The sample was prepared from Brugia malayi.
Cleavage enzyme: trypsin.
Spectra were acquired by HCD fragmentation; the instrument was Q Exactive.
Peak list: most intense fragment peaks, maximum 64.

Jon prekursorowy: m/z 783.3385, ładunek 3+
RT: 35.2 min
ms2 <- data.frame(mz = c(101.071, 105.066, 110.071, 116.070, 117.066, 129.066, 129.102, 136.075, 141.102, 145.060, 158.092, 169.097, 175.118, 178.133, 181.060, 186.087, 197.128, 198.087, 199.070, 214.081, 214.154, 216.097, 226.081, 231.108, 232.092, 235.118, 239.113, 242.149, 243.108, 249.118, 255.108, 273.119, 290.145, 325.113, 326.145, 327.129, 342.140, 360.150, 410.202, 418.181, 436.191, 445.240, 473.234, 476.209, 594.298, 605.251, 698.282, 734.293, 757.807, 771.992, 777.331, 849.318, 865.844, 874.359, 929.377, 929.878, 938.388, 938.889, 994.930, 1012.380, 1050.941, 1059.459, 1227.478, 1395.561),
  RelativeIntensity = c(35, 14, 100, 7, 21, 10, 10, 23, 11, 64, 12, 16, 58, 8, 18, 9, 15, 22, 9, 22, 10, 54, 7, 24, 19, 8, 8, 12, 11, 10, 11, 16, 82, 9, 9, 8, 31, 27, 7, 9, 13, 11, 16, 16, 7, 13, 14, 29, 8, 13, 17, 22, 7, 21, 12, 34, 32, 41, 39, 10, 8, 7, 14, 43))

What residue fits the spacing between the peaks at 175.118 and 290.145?
The residue matching the gap of 115.027 is aspartate (D), residue mass 115.027.

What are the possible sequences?
* SGSQIQNTHPATNYDEEADDR, 0.99

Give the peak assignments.
175.118 y1; 290.145 y2; 476.209 y4; 605.251 y5; 734.293 y6; 849.318 y7; 1012.380 y8; 1227.478 y10; 1395.561 y12; 698.282 y12^2; 874.359 y15^2; 938.388 y16^2; 994.930 y17^2; 145.060 b2; 232.092 b3; 360.150 b4; 473.234 b5; 158.092 y1-NH3; 273.119 y2-NH3; 757.807 y13-H2O^2; 865.844 y15-NH3^2; 929.377 y16-H2O^2; 929.878 y16-NH3^2; 214.081 b3-H2O; 342.140 b4-H2O; 117.066 a2; 445.240 a5; 777.331 precursor-H2O^3; 141.102 int PA-CO; 169.097 int PA; 198.087 int SQ-H2O; 214.154 int QI-CO; 216.097 int SQ; 235.118 int HP; 239.113 int TH; 242.149 int QI; 243.108 int QN; 101.071 Q immonium; 110.071 H immonium; 136.075 Y immonium; 938.889 y16^2 iso1

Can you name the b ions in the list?
b2, b3, b4 and b5.

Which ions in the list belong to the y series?
y1, y2, y4, y5, y6, y7, y8, y10, y12, y15, y16 and y17.

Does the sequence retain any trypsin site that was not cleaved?
No missed sites.

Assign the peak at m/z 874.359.
m/z 874.359 is labelled y15^2, which refers to the last 15 residues (NTHPATNYDEEADDR), charge 2+.